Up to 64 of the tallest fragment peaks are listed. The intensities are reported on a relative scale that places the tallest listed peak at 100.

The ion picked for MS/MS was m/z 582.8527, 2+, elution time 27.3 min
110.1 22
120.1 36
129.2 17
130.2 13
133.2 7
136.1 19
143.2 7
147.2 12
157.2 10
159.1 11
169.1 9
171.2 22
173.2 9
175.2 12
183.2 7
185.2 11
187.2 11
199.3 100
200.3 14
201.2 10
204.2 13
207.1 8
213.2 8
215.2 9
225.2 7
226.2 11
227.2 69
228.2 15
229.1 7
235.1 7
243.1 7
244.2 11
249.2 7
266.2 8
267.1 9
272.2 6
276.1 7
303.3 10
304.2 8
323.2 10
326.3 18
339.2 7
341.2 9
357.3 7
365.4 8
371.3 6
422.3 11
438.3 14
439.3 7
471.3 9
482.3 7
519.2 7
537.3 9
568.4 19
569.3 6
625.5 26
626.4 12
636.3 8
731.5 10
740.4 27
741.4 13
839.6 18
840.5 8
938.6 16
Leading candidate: LIVVDGPPAVGK
Assignment confidence: 0.99
Modifications: none
Theoretical neutral mass: 1163.6914 Da
Protein match: NADH dehydrogenase [ubiquinone] 1 alpha subcomplex subunit 10, mitochondrial (413340, A0A7M7R8F1)
Protein's organism: Apis mellifera
Precursor neutral mass: 1163.691 Da
Stretches of unproven order: P8-A9
Peak assignments: 129.2 (y1-H2O), 147.2 (y1), 187.2 (y2-NH3), 199.3 (a2), 204.2 (y2), 227.2 (b2), 303.3 (y3), 326.3 (b3), 357.3 (y4-NH3), 471.3 (y5), 568.4 (y6), 569.3 (y6 isotope), 625.5 (y7), 626.4 (y7 isotope), 740.4 (y8), 741.4 (y8 isotope), 839.6 (y9), 840.5 (y9 isotope), 938.6 (y10)

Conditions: The origin of the sample is Apis mellifera. Proteins were subjected to digestion with trypsin. Fragmentation: HCD; instrument: Orbitrap Exploris 240. Fragment masses are of low resolution, good to about 0.5 m/z.